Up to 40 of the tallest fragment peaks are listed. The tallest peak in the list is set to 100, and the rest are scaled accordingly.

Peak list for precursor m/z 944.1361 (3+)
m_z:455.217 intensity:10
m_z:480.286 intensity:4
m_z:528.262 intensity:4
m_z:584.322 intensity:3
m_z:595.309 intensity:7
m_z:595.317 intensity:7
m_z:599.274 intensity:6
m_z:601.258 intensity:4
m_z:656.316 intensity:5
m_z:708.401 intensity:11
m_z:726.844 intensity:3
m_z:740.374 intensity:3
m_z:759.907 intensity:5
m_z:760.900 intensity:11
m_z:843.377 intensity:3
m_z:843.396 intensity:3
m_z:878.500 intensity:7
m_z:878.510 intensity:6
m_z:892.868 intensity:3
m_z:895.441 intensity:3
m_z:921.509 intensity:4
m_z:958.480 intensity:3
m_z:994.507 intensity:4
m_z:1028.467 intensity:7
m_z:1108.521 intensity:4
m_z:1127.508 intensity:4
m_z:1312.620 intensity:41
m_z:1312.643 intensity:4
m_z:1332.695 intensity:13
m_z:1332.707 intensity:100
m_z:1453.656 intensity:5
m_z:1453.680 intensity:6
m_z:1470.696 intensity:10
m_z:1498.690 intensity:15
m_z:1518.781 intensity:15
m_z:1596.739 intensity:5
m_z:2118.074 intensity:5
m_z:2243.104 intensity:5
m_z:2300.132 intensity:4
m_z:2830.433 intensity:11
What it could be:
1. AIIDDWEGQVNAWPLDEGLIDYVAK	fairly high, 90%
Molecular formula: C130H192N30O41
Mass error: +0.1 ppm
Bond coverage: 9 of 24
Labelled peaks:
mz,ion
480.286,y4
595.309,y5
708.401,y6
878.500,y8
1332.707,y12
1518.781,y13
759.907,y13(2+)
994.507,y18(2+)
528.262,b5
843.396,b7
1028.467,b9
1312.620,b12
1498.690,b13
1470.696,a13
455.217,PLDE internal

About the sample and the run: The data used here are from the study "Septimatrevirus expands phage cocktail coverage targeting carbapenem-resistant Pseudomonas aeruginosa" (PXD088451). Proteins were subjected to digestion with trypsin. These spectra were measured on timsTOF HT.